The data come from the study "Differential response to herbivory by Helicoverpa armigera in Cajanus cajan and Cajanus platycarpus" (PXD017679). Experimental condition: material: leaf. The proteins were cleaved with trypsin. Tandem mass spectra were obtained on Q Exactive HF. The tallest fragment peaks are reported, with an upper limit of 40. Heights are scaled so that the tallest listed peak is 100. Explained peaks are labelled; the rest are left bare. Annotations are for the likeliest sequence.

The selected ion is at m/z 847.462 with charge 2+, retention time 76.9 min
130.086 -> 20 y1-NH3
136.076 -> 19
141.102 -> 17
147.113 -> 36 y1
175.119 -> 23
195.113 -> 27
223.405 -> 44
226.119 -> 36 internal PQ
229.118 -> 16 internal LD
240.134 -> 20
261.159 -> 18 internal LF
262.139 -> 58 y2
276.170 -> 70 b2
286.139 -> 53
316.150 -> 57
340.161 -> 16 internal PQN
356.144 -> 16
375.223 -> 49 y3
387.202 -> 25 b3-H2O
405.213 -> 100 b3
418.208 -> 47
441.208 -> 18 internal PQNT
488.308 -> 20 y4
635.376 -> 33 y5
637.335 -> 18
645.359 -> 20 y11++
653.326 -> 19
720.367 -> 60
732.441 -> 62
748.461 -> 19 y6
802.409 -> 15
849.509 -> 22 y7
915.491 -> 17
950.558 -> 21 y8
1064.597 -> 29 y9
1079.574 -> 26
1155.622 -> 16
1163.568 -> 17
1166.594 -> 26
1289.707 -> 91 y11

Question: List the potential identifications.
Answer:
1. FKEPQNTTLFILDK (confidence 99%)

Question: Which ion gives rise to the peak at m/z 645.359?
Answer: The peak at m/z 645.359 is assigned to y11++, which represents the last 11 residues (PQNTTLFILDK), charge 2+.

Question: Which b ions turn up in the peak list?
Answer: b2 and b3.

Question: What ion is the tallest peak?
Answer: m/z: 405.213 | Ion: b3 | Description: the first 3 residues (FKE), charge 1+